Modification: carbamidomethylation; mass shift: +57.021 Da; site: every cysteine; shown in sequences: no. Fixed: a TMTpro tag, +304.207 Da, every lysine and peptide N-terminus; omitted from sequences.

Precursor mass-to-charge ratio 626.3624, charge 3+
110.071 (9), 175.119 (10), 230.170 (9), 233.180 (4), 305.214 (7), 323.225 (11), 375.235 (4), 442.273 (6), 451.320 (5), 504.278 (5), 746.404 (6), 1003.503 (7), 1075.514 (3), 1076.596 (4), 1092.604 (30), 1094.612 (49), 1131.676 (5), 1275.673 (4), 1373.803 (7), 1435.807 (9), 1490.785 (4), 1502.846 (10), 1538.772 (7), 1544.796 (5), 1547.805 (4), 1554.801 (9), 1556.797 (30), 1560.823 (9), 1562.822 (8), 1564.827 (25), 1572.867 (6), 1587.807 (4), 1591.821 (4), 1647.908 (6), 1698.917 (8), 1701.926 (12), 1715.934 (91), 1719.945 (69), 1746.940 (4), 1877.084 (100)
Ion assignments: 1877.084 = parent, 175.119 = y1, 1502.846 = b7, 110.071 = Imm-H, 1435.807 = y9, 1373.803 = b6, 1003.503 = y8, 305.214 = whole tag, 442.273 = b1, 746.404 = y6, 504.278 = y4, 1131.676 = b4, 375.235 = y3
Best match: HKQELEELSR (0.90)
Elemental formula: C69[13C]14H139N19[15N]4O25
Error: -0.5 ppm
Neutral mass: 1876.065 Da

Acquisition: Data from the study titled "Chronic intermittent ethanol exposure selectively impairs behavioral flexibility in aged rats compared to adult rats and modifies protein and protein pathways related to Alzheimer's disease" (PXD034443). Taxon: Rattus norvegicus. Digestion: trypsin. Mass spectrometer used: Q Exactive HF.